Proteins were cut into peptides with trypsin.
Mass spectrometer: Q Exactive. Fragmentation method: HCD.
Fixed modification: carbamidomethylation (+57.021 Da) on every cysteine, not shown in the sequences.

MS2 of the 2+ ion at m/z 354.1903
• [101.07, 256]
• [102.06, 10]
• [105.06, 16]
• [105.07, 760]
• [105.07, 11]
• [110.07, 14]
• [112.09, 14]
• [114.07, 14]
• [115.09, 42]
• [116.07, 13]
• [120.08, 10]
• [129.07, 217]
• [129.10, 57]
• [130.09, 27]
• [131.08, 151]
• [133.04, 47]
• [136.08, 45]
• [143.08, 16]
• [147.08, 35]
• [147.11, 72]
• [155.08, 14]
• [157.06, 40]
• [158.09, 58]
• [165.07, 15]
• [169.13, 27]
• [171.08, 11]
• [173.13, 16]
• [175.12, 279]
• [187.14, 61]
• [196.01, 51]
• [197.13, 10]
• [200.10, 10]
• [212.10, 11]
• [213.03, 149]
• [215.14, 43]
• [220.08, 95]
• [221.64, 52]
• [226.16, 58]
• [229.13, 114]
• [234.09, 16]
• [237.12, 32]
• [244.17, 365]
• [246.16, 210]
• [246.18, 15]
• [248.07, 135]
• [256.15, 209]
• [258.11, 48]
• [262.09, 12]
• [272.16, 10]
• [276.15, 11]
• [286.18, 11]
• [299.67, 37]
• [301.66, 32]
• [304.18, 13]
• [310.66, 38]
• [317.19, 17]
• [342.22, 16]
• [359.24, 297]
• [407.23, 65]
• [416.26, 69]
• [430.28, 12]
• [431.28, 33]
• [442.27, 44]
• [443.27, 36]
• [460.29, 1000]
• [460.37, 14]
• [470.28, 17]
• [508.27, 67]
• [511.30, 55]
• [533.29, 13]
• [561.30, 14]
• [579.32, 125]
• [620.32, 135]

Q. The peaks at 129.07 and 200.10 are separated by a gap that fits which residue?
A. Here the gap is 71.03, a match for alanine (A) with its residue mass of 71.04.

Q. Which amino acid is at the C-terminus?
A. Lysine (K).

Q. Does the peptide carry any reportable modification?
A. No, there is none to report.

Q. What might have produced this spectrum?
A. GAATYPK
How sure: strong

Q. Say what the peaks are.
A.
  101.07 a2+
  129.07 b2+
  129.10 y1-H2O+
  130.09 y1-NH3+
  136.08 imm Y
  147.11 y1+
  200.10 b3+
  226.16 y2-H2O+
  244.17 y2+
  407.23 y3+
  508.27 y4+
  561.30 y5-H2O+
  579.32 y5+

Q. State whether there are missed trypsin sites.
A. There are none.

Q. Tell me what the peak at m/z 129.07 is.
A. The peak at m/z 129.07 is assigned to b2+, which represents the first 2 residues (GA), charge 1+.